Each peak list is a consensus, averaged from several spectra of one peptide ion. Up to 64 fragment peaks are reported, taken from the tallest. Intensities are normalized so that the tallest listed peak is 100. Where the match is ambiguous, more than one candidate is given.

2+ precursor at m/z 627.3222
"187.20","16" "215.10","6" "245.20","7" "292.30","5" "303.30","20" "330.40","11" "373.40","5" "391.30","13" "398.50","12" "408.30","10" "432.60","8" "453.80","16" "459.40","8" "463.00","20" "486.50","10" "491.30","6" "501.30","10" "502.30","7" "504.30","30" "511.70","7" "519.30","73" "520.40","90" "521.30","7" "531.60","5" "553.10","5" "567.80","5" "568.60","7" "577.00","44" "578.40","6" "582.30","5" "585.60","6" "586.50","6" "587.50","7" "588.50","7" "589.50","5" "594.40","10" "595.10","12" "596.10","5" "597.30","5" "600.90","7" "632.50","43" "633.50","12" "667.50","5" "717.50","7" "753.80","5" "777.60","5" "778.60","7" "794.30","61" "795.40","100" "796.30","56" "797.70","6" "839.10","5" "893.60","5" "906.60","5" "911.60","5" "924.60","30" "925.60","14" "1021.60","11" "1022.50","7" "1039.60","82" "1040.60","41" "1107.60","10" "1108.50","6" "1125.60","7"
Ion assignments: [(187.20, "a2"), (215.10, "b2"), (303.30, "y2"), (330.40, "b3"), (398.50, "y6++"), (453.80, "y7-H2O++"), (459.40, "b4"), (463.00, "y7++"), (501.30, "y4-H2O"), (519.30, "y4"), (520.40, "y8++"), (577.00, "y9++"), (594.40, "a5"), (632.50, "y5"), (633.50, "y5 M+1"), (717.50, "b6-H2O"), (777.60, "y6-H2O"), (795.40, "y6"), (796.30, "y6 M+1"), (906.60, "y7-H2O"), (924.60, "y7"), (925.60, "y7 M+1"), (1021.60, "y8-H2O"), (1039.60, "y8"), (1040.60, "y8 M+1"), (1107.60, "b9"), (1108.50, "b9 M+1")]
Top candidate: TLDEYLSERK, probability 0.99
PTMs: none
Formula: C54H88N14O20
Bonds covered: 8 of 9
From protein: Ribosome-associated protein oga1 (oga1, O42914)
Order not shown by the fragments: S7-E8

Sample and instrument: The sample was obtained from Schizosaccharomyces pombe. Method used for fragmentation: CID. Fragments were measured at unit resolution, so match them within 0.5 m/z.